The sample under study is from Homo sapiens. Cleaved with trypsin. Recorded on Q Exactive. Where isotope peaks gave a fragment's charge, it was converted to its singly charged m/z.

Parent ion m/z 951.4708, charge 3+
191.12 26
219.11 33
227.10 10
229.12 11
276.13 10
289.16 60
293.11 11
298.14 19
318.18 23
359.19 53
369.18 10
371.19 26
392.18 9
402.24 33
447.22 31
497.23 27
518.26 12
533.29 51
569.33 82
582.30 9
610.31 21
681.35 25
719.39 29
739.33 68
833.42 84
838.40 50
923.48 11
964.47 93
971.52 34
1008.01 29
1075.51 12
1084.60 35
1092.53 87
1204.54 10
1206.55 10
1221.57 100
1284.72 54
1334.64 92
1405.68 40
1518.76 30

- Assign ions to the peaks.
  191.12	a2
219.11	b2
227.10	internal PE
229.12	internal VE
289.16	y3
293.11	internal EY
298.14	internal PEA
318.18	b3
369.18	internal PEAA
371.19	internal LEQ
392.18	internal VEY
402.24	y4
447.22	b4
497.23	internal PEAAQ
533.29	y5
719.39	y7
739.33	b6
833.42	y8
838.40	b7
964.47	y9
1008.01	y19^2
1075.51	y10-NH3
1092.53	y10
1204.54	y11-NH3
1206.55	b11
1221.57	y11
1334.64	b12
1405.68	y13
1518.76	b14

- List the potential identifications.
  #1 AFVEYEVPEAAQLALEQMNSVMLGGR (confidence 99%)

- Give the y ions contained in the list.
  y3, y4, y5, y7, y8, y9, y10, y11, y13 and y19.